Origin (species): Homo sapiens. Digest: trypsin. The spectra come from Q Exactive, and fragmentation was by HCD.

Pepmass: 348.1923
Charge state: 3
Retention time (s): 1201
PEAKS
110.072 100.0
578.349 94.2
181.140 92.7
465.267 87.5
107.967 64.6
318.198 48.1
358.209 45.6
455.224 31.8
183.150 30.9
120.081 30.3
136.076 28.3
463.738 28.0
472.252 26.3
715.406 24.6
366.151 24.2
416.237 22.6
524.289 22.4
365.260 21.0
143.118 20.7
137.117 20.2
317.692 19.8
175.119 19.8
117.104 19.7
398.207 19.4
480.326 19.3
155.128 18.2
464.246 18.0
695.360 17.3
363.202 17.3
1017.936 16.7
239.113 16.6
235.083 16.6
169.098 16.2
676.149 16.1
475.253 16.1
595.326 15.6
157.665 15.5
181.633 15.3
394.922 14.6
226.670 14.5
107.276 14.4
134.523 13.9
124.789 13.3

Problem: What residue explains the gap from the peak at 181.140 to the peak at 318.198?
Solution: gap=137.058; residue=histidine (H); residue mass=137.059

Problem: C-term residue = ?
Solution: Residue: arginine (R).

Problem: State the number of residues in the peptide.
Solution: Residues: 8.

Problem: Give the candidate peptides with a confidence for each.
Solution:
#1 VNNHLFHR(+6) [99%]

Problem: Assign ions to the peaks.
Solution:
  181.14 y(1)
  318.20 y(2)
  465.27 y(3)
  578.35 y(4)
  715.41 y(5)
  358.21 y(5)^2+
  472.25 y(7)^2+
  463.74 y(7)-17^2+
  366.15 int. NNH
  110.07 immonium H
  120.08 immonium F

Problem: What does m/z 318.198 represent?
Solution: m/z 318.198 is assigned as y(2), that is, the last 2 residues (HR), charge 1+.